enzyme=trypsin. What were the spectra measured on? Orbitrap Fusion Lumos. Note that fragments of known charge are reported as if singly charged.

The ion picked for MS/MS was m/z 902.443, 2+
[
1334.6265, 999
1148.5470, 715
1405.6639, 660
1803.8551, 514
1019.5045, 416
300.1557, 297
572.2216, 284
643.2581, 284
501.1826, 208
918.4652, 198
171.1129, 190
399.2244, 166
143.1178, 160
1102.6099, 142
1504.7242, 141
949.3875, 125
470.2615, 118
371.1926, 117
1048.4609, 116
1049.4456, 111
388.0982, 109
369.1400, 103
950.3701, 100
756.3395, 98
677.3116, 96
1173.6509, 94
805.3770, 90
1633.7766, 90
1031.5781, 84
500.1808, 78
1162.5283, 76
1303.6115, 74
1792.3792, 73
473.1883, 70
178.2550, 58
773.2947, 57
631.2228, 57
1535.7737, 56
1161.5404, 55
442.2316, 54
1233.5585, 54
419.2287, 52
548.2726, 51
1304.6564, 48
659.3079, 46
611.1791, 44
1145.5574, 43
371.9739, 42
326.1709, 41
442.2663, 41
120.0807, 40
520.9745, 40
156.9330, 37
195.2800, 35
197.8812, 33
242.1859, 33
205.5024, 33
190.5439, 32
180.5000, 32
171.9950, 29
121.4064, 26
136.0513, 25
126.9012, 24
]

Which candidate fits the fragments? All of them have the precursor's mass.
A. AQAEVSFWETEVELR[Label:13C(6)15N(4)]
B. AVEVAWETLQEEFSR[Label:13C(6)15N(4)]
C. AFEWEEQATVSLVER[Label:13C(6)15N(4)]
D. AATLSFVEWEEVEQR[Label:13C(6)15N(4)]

B
Counting the matched b and y ions gives 1 for A, 15 for B, 0 for C and 1 for D.

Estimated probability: 0.99
Fragment assignments:
1334.6265	y10
1148.5470	y9
1405.6639	y11
1019.5045	y8
300.1557	b3
918.4652	y7
171.1129	b2
399.2244	b4
143.1178	a2
1504.7242	y12
470.2615	b5
371.1926	internal LQE
677.3116	y5
805.3770	y6
1633.7766	y13
419.2287	y3
548.2726	y4
659.3079	y5-H2O
442.2663	a5
120.0807	imm. F